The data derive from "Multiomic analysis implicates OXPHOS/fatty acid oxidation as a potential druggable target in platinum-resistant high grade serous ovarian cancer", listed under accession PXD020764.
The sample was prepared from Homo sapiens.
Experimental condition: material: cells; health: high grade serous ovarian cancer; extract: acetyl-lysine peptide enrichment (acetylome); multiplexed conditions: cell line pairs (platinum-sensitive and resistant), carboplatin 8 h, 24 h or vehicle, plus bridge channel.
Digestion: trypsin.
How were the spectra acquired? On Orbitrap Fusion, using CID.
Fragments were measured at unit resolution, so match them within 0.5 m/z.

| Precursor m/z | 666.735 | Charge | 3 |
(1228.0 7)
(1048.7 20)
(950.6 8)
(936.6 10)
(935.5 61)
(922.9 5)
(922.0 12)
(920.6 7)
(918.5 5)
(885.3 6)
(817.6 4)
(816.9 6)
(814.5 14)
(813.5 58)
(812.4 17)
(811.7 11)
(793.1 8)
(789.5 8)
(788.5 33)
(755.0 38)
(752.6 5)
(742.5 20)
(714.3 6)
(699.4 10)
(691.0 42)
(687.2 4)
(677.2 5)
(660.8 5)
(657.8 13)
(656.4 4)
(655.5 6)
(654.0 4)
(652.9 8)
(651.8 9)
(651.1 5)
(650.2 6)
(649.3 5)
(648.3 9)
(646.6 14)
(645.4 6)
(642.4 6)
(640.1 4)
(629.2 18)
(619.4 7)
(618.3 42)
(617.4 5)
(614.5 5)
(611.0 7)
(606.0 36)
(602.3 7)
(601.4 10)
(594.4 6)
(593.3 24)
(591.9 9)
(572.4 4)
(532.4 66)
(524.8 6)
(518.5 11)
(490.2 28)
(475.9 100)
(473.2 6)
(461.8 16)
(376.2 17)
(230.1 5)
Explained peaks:
376.2  y1 +K[+229.1629]
490.2  y2 +N
618.3  y3 +Q
788.5  y4 +K[+42.0106]
935.5  y5 +F
1048.7  y6 +L
524.8  y6²⁺
593.3  y7²⁺ +H
793.1  y12²⁺
572.4  b4
813.5  b7 +GIA
950.6  b8 +H
475.9  b8²⁺
532.4  b9²⁺ +L
606.0  b10²⁺ +F
691.0  b11²⁺ +K[+42.0106]
755.0  b12²⁺ +Q
812.4  b13²⁺ +N
473.2  y2-NH3
918.5  y5-NH3
601.4  y3-NH3 or a5
629.2  b5 or y8²⁺
742.5  b6 or y11²⁺
619.4  y3 iso1
789.5  y4 iso1
814.5  b7 iso1
936.6  y5 iso1
Best hit: [+229.1629]-ALTGGIAHLFK[+42.0106]QNK[+229.1629]
Posterior probability: 99%
Mods: a TMT 6/10/11-plex tag on the N-terminus, acetylation on K11 and a TMT 6/10/11-plex tag on K14
Elemental formula: C86[13C]8H154N22[15N]2O23
Calculated mass: 1997.1828 Da
Cleavages seen: 9 of 13
Protein's organism: Homo sapiens